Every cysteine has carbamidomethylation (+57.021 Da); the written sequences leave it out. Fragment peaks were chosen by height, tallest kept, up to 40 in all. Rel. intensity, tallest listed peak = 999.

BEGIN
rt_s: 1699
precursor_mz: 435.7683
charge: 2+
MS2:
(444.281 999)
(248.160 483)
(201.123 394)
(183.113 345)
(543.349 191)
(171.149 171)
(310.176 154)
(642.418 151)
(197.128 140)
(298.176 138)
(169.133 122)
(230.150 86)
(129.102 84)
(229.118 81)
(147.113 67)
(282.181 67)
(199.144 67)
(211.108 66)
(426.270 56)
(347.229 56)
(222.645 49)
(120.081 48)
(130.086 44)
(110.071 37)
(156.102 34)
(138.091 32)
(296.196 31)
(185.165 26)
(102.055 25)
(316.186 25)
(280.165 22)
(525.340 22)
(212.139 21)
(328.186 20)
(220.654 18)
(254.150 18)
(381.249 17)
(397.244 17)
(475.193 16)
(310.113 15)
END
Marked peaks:
- 102.06: a1
- 129.10: y1-H2O
- 130.09: y1-NH3
- 147.11: y1
- 169.13: VP-CO internal
- 171.15: VV-CO internal
- 197.13: VP internal
- 199.14: VV internal
- 201.12: a2
- 211.11: b2-H2O
- 222.65: y4++
- 229.12: b2
- 230.15: y2-H2O
- 248.16: y2
- 280.17: PVT-H2O internal
- 296.20: VVP internal
- 298.18: PVT internal
- 310.18: b3-H2O
- 328.19: b3
- 347.23: y3
- 397.24: VPVT internal
- 426.27: y4-H2O
- 444.28: y4
- 525.34: y5-H2O
- 543.35: y5
- 642.42: y6
Candidates, best first: {"EVVVPVTK": "99%"}
Modified residues: none | Formula: C40H71N9O12 | Mass error: -0.2 ppm | Bonds covered: 6 of 7 | Source protein: Echinoderm microtubule-associated protein-like 1 (Eml1, Q05BC3) | Protein's organism: Mus musculus | Observed mass: 869.522 Da

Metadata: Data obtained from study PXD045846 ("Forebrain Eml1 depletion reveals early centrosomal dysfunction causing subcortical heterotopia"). Derived from Mus musculus. Recorded for this sample: strain: Neuro2A; material: cells; genotype: BioID-EML1 T243A mutant; treatment: biotin; dose: 0.05 mM; extract: streptavidin pull-down of biotinylated proteins. The proteins had been digested by trypsin. Fragmentation by HCD; spectra measured on Q Exactive.